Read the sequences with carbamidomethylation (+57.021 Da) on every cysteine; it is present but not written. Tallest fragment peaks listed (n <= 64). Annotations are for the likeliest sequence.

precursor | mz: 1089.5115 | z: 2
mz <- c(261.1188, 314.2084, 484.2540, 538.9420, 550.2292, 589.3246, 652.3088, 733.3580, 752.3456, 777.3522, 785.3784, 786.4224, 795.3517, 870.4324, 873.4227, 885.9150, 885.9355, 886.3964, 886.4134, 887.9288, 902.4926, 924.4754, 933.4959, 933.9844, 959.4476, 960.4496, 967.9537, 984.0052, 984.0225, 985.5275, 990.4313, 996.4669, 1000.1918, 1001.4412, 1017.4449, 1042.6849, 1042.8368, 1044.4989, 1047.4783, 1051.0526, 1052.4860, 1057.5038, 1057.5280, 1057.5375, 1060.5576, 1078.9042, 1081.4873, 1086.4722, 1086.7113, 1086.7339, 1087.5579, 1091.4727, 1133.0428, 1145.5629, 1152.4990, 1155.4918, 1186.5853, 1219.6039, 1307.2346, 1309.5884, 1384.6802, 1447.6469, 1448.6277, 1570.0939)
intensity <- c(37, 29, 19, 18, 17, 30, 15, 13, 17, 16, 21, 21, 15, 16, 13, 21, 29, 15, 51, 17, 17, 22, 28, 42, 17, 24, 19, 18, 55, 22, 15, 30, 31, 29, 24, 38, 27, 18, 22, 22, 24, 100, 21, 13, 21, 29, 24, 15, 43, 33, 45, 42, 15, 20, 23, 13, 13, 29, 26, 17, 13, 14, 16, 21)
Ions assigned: 795.3517 = y6; 1152.4990 = y9 +IED; 885.9150 = y15++; 959.4476 = y16++ +F; 733.3580 = b6; 785.3784 = b13++; 886.4134 = b15++ +MA; 777.3522 = y6-H2O; 1057.5038 = precursor-CH4SO++
Candidate peptides:
1) LM[Oxidation]FPVEHGVIEDWMAMEK, 90%
Mods: oxidation on M2 | Chemical formula: C98H148N22O28S3 | Precursor mass error: +4.1 ppm | Bond coverage: 7 of 17 | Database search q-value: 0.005 | Source protein: Actin, cytoplasmic 2 (NEF87_003313, A0ABY6HUK8) | Species: Candidatus Lokiarchaeum

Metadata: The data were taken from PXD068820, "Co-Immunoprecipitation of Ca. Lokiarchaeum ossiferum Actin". Biological source: Candidatus Lokiarchaeum ossiferum. The sample: material: formaldehyde-crosslinked cell lysate; treatment: anti-Lokiactin antibody pull-down; extract: immunoprecipitation, on-bead digest. Protein cleavage by trypsin. Instrument: timsTOF HT.